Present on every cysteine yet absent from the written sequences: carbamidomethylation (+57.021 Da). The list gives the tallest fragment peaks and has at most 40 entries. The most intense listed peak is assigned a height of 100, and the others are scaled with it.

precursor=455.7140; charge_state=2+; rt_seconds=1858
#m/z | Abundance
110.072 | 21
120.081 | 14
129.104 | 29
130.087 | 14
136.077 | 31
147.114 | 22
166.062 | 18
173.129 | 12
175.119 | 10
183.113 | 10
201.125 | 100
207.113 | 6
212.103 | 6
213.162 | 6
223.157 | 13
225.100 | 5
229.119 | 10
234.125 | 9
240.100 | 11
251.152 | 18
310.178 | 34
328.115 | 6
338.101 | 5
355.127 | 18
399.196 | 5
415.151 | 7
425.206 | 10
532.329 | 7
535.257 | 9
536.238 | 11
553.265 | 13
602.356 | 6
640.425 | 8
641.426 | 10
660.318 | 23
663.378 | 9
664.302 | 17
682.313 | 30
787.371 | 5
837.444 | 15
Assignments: 201.13 -> a(2); 310.18 -> y(2); 136.08 -> Y immonium; 682.31 -> y(5); 129.10 -> y(1)-H2O; 147.11 -> y(1); 664.30 -> y(5)-H2O; 130.09 -> y(1)-NH3; 553.27 -> y(4); 536.24 -> y(4)-NH3; 229.12 -> b(2); 425.21 -> y(3); 535.26 -> y(4)-H2O
Interpretation: DLEQN[+0.9840]YK
How sure: 95%
Chemical formula: C39H59N9O16; Calculated mass: 909.4080 Da; Error: +6.0 ppm; Intensity explained: 54%; Order not fixed by the main ion series: D1-L2

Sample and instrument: Digested with trypsin. Instrument and fragmentation method: Orbitrap Fusion Lumos, HCD.